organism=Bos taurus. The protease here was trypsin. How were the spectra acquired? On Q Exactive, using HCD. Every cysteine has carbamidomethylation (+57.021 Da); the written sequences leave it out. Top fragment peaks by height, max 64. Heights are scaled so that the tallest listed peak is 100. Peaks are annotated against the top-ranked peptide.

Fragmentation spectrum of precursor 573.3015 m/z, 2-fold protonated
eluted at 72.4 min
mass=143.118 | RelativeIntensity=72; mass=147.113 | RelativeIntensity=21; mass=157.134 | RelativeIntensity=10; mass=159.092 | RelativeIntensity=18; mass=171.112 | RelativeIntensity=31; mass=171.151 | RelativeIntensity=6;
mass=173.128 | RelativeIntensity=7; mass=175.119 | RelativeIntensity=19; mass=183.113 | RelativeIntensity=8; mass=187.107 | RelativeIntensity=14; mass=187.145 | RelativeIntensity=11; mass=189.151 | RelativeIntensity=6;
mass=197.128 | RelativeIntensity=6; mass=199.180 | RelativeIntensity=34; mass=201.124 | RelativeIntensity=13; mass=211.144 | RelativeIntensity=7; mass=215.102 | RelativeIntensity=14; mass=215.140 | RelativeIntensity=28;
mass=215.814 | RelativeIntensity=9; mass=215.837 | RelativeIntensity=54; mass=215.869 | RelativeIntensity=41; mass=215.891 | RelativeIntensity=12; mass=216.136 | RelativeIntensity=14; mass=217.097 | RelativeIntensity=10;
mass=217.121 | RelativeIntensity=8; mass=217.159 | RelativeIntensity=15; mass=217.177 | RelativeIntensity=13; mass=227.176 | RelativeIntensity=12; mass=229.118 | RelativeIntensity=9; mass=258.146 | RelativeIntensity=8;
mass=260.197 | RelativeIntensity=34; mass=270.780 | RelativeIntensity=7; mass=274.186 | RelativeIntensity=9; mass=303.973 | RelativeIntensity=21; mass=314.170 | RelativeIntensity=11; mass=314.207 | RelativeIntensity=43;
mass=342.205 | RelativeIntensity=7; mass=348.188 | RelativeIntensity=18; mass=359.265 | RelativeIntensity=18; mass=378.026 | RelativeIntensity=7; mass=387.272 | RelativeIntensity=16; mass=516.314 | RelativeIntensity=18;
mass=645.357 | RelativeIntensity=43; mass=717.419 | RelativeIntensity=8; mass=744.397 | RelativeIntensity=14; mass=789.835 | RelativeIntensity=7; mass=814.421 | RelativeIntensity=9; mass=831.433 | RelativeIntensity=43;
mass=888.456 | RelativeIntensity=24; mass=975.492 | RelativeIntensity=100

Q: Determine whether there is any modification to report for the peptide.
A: No, nothing to report.

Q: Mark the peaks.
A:
175.119 → y1
387.272 → y3
516.314 → y4
645.357 → y5
831.433 → y6
888.456 → y7
975.492 → y8
171.112 → b2
258.146 → b3
143.118 → a2
187.107 → int. VS
201.124 → int. EV-28
229.118 → int. EV
159.092 → imm(W)

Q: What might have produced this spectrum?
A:
* AVSGWEEVLR: very high, 99%

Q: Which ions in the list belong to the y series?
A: y1, y3, y4, y5, y6, y7 and y8.

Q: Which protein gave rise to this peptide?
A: ATP-dependent RNA helicase DHX30 (DHX30, Q2NKY8), residues 968 to 977.

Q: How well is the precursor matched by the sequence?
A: A theoretical m/z of 573.3011 puts the error at +0.7 ppm.

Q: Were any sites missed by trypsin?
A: No missed sites.